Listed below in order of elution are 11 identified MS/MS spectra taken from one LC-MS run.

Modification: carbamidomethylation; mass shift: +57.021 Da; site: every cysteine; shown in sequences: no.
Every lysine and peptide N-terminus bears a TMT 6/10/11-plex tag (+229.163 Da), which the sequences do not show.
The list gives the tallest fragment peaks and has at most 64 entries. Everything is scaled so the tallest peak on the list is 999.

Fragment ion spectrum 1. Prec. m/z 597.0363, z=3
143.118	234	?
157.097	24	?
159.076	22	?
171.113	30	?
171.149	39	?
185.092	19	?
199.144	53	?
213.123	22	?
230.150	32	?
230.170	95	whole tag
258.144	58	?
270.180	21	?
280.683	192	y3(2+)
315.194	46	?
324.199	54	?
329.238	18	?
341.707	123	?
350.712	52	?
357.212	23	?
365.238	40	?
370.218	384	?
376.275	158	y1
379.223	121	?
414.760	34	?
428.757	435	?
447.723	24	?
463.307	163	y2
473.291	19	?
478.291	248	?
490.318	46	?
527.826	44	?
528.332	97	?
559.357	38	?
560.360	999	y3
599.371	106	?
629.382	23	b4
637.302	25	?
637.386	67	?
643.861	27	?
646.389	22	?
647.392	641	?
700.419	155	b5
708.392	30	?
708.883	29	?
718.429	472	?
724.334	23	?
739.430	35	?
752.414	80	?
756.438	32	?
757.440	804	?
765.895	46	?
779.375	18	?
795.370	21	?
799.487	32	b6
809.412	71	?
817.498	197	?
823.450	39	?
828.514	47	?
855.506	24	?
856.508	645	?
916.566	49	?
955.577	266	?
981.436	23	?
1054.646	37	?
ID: ATNLAVRGLTPSK via the M+3 peak (prob. 98%)

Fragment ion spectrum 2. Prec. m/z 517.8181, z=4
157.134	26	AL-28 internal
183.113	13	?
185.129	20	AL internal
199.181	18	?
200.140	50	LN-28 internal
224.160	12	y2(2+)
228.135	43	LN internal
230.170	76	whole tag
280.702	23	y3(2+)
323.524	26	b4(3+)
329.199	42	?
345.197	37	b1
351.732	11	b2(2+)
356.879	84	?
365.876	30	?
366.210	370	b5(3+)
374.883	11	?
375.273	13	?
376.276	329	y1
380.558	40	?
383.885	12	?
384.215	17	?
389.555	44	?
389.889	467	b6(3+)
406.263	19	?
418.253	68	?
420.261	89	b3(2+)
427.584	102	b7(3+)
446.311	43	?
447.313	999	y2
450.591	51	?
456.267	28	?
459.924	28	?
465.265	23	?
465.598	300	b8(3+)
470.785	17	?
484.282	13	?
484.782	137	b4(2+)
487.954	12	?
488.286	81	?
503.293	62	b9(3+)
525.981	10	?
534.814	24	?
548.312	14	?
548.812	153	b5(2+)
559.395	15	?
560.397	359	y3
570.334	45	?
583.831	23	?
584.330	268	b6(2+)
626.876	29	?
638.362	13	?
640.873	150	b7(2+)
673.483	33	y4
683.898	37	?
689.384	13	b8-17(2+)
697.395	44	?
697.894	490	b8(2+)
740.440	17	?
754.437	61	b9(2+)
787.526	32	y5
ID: DKHEQALNILAK via the M+1 peak (prob. 99%)

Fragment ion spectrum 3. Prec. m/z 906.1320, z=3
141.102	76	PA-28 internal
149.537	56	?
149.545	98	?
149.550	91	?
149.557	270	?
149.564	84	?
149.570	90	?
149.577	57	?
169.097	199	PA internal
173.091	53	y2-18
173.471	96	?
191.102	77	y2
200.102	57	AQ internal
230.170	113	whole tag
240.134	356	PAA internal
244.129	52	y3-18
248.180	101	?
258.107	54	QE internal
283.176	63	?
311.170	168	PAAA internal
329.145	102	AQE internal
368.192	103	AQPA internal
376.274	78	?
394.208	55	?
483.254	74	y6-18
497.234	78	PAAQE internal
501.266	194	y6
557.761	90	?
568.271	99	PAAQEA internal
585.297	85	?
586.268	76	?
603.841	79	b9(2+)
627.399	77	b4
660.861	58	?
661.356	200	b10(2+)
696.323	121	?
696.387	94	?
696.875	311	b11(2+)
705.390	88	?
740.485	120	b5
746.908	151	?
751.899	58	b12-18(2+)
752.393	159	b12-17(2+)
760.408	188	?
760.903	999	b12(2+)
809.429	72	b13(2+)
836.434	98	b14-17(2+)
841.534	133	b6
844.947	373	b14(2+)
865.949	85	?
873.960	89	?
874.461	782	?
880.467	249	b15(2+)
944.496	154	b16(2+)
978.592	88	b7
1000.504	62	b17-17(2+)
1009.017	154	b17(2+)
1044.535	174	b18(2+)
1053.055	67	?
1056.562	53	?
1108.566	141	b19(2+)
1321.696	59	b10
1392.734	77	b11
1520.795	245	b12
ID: VLNALTHNNN(deam)AQPAAQEAQPAAATA (prob. 85%); or VLNALTHNN(deam)NAQPAAQEAQPAAATA (prob. 5%); or VLNALTHN(deam)NNAQPAAQEAQPAAATA (prob. 5%)

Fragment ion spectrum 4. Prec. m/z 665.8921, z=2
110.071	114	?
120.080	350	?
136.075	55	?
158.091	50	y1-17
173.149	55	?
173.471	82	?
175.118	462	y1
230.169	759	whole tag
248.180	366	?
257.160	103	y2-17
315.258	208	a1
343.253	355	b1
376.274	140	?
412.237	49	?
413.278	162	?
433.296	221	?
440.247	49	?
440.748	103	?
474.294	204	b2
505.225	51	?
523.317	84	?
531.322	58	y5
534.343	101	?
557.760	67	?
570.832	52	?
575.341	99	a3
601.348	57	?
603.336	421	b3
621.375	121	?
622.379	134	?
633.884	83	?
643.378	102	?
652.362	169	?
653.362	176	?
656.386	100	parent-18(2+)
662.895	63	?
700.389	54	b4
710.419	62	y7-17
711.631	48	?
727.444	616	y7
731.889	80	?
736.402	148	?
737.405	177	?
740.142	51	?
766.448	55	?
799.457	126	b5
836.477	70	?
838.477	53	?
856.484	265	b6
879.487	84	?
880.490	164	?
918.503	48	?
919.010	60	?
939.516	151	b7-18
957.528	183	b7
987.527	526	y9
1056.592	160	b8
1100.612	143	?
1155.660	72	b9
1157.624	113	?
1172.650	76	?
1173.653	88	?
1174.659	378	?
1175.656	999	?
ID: IMEPVGTVVR via the M+1 peak (prob. 99%)

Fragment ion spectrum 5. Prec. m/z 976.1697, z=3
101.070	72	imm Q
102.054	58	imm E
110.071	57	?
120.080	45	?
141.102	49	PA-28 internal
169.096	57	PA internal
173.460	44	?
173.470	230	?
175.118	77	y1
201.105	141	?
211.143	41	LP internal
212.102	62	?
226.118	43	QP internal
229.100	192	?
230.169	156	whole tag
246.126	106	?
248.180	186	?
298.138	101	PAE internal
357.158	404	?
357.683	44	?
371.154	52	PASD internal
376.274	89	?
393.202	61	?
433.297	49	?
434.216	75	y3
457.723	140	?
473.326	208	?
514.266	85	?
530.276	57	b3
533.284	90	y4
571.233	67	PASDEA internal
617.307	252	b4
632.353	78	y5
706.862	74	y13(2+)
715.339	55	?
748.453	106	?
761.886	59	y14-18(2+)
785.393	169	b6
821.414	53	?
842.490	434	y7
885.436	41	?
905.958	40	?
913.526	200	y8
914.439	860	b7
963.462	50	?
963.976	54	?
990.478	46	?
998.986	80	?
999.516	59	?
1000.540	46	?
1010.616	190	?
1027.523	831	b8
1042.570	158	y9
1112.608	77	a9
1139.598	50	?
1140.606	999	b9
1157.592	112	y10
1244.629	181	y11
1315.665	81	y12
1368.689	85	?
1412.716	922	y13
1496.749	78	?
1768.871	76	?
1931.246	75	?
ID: EGNSPAELLPM(ox)QPASDEAPIVVVCR via the M+2 peak (prob. 90%)

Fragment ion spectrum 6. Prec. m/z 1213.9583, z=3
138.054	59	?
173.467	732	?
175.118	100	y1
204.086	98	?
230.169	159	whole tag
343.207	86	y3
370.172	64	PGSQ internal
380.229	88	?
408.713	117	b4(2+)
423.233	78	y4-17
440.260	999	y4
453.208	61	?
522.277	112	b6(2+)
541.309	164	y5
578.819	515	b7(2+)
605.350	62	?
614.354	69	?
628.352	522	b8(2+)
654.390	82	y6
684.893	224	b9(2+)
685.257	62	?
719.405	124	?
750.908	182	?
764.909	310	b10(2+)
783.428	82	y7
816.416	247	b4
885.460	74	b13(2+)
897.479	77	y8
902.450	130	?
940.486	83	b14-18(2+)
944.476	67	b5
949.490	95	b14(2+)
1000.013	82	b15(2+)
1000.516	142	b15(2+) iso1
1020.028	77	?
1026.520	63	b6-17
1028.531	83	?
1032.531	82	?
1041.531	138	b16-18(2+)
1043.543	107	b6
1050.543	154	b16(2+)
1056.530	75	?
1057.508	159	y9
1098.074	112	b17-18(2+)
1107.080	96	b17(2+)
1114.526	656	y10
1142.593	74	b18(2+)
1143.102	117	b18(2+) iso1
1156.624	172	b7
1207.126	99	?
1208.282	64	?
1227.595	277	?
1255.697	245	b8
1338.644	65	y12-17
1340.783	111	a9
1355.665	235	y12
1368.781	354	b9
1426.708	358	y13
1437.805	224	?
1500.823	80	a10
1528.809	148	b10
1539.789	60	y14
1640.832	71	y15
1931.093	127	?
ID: WREDQVLVICPGSQTTLAQLGCNELTPPAR via the M+1 peak (prob. 99%)

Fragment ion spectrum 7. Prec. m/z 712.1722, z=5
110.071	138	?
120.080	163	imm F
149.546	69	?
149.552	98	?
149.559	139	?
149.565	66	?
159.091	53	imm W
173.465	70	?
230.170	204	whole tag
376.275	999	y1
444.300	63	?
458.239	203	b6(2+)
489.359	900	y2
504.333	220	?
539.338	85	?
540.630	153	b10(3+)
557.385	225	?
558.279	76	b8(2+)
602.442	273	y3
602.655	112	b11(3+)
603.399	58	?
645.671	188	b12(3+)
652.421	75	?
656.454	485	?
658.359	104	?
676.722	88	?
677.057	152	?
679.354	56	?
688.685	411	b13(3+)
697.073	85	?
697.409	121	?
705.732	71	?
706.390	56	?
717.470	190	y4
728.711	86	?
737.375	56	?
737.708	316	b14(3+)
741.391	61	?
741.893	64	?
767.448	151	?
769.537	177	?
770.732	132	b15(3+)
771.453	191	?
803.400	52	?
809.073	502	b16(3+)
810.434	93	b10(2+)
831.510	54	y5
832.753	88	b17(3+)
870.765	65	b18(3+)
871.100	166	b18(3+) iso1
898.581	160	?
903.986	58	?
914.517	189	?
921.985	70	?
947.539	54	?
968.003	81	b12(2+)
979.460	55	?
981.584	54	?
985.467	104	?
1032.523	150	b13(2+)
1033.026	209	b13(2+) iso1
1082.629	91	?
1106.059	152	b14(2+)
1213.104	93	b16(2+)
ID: RPETSDAEFKWEEFVDANNNDLLK via the M+2 peak (prob. 90%)

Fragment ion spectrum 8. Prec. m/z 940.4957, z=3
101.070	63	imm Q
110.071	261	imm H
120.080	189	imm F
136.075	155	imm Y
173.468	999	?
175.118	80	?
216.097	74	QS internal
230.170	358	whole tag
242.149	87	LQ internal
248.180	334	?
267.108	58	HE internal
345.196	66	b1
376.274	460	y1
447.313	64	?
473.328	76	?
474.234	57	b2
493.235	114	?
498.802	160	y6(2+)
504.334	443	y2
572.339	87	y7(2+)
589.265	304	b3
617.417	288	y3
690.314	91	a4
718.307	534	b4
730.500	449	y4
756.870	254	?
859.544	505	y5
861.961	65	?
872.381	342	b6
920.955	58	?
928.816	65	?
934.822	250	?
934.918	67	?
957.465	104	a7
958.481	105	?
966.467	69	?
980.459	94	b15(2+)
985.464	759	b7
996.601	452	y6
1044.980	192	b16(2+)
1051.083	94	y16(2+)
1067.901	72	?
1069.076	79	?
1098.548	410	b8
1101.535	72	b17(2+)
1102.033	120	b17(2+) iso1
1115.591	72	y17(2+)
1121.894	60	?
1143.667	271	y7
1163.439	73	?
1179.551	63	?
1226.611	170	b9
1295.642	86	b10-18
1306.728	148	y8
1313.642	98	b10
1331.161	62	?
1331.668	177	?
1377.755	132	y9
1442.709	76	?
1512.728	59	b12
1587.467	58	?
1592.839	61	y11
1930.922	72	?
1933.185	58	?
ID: DEDEPGILQSQAYFHELIQK via the M+1 peak (prob. 99%)

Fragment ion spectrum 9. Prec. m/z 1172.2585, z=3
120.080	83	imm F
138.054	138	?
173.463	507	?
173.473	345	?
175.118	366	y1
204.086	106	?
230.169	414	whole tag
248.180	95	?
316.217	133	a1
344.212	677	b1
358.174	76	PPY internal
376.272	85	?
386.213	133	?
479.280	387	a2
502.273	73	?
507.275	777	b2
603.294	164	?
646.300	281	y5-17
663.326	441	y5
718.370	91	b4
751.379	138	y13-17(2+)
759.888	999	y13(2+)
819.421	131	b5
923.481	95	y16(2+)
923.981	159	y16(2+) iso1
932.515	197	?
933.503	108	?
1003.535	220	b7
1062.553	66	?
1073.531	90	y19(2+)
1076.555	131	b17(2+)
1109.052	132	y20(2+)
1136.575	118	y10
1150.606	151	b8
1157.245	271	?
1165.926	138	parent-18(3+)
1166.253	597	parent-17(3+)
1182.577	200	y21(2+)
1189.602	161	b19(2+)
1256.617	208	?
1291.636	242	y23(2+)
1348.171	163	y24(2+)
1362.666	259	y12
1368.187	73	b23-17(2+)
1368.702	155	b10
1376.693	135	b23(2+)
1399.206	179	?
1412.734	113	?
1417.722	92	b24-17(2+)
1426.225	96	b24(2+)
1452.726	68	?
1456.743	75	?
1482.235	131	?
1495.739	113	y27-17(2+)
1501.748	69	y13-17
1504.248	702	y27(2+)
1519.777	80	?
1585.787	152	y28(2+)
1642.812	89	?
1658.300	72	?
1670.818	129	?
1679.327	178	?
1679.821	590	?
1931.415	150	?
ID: NYPNTLAFFAGNEVIDRPETTATVPPYMR via the M+1 peak (prob. 99%)

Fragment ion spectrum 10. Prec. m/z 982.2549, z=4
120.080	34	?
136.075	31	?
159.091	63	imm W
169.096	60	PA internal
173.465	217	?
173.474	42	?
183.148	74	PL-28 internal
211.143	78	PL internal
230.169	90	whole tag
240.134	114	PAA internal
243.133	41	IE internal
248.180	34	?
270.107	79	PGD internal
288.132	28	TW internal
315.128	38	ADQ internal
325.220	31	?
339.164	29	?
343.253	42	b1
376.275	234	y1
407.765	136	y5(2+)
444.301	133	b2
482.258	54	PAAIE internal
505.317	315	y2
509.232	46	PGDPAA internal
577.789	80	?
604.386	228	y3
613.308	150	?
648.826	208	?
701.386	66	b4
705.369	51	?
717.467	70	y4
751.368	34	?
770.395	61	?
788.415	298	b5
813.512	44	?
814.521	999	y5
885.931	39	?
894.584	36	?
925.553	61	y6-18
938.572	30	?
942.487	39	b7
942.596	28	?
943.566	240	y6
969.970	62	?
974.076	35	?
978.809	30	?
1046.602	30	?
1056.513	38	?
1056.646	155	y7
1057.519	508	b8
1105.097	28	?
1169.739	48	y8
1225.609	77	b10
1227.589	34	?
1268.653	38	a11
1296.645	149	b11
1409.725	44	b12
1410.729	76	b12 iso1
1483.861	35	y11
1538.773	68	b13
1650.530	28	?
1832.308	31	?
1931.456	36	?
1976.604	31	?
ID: LTPCSPGDPAAIEMTWEQVEADQLLEPLVEK via the M+1 peak (prob. 98%)

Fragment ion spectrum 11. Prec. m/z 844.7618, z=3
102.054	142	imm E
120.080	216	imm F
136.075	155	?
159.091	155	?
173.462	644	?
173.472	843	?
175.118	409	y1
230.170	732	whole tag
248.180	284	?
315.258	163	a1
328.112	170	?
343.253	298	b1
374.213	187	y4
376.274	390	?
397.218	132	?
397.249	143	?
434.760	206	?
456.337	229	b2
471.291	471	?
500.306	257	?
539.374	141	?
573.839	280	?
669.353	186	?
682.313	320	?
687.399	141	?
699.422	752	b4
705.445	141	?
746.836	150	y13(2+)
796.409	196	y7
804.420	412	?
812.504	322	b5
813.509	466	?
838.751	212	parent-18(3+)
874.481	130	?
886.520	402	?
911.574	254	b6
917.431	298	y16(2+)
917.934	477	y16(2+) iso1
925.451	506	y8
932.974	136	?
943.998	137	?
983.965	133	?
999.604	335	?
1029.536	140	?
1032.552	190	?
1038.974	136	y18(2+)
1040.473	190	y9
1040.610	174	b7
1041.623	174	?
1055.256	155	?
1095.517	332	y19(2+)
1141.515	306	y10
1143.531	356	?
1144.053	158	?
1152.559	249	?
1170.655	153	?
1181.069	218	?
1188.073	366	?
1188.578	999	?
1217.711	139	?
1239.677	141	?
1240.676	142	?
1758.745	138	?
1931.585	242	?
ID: ILQDIVEESLTDEQFFGAAR with a sodium ion in place of a proton (+21.982 Da); the site is not settled (prob. 90%)

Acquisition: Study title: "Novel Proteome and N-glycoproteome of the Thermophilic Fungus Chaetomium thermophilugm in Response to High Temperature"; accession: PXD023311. The biological material was derived from Thermochaetoides thermophila. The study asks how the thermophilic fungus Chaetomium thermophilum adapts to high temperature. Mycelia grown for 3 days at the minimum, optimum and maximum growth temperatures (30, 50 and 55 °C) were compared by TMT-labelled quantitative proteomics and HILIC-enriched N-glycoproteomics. The sample: strain: CGMCC 3.17990; material: mycelium; medium: CCM medium; time: 3 days growth; temperature: 30, 50 and 55 °C mixed in one TMT set; fraction: 12. Digestion protease: trypsin. Instrument: Q Exactive Plus (fragmentation by HCD).